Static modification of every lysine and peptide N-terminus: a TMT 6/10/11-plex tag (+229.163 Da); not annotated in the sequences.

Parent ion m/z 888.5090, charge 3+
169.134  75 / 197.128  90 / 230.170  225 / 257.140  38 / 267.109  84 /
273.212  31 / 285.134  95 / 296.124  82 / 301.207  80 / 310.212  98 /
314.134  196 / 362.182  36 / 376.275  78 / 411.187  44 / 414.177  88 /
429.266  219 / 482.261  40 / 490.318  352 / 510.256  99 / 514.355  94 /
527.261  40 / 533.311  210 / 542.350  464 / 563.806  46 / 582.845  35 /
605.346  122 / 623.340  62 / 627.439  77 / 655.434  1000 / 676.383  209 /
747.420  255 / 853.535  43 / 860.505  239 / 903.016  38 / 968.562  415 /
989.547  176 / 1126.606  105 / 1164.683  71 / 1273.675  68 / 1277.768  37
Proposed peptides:
1. AQLIPTDPVLIFHELAADNK: firm
Molecular formula: C117[13C]8H201N27[15N]2O34
Precursor error: -1.8 ppm
Intensity explained: 94%
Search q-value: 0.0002
Source protein: Isoleucine--tRNA ligase, cytoplasmic (IleRS, Q8MSW0)
Annotation: 376.275 = y1; 490.318 = y2; 605.346 = y3; 676.383 = y4; 747.420 = y5; 860.505 = y6; 989.547 = y7; 1126.606 = y8; 563.806 = y8++; 1273.675 = y9; 301.207 = b1; 429.266 = b2; 542.350 = b3; 655.434 = b4; 853.535 = b6; 968.562 = b7; 1164.683 = b9; 1277.768 = b10; 273.212 = a1; 514.355 = a3; 627.439 = a4; 169.134 = int. PV-CO; 197.128 = int. PV; 257.140 = int. FH-CO; 267.109 = int. HE; 285.134 = int. FH; 296.124 = int. PTD-H2O; 310.212 = int. PVL; 314.134 = int. PTD; 411.187 = int. PTDP; 414.177 = int. FHE; 510.256 = int. PTDPV; 527.261 = int. IFHE; 623.340 = int. PTDPVL; 230.170 = tag ion

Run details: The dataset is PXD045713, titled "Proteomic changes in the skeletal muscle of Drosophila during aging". Source species: Drosophila melanogaster. The proteins were cleaved with trypsin. Setup: Orbitrap Fusion, HCD.